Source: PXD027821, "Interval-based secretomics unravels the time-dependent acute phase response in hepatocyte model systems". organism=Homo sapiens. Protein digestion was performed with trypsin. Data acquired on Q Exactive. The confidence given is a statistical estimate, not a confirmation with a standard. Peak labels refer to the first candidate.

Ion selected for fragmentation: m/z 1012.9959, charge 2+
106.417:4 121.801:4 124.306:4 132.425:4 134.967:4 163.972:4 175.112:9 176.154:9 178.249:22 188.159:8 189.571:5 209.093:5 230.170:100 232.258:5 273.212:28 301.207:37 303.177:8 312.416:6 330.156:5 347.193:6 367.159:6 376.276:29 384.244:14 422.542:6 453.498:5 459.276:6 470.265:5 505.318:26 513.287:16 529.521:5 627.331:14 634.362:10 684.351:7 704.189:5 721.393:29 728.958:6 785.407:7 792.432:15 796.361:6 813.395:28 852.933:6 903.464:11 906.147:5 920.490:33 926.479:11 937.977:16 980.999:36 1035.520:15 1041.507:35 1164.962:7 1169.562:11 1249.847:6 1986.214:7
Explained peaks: y1 376.28; y2 505.32; y3 634.36; y4 721.39; y5 792.43; y6 920.49; y7 1035.52; b1 301.21; y6-NH3 903.46; b2-CH4SO 384.24; b3-CH4SO 513.29; b4-CH4SO 627.33; b5-CH4SO 684.35; b6-CH4SO 813.40; b7-CH4SO 926.48; b8-CH4SO 1041.51; b9-CH4SO 1169.56; a1 273.21; precursor-CH4SO^2 981.00; whole tag 230.17
First choice: [TMT6plex]-AM[Oxidation]ENGEIDQASEEK[TMT6plex]
Reliability: almost certain
Also possible: none
Mods: a TMT 6/10/11-plex tag on the N-terminus, oxidation on M2 and a TMT 6/10/11-plex tag on K14; Monoisotopic mass: 2023.9774 Da; Precursor mass error: -0.1 ppm; Bond coverage: 8 of 13; Order not shown by the fragments: M2-I7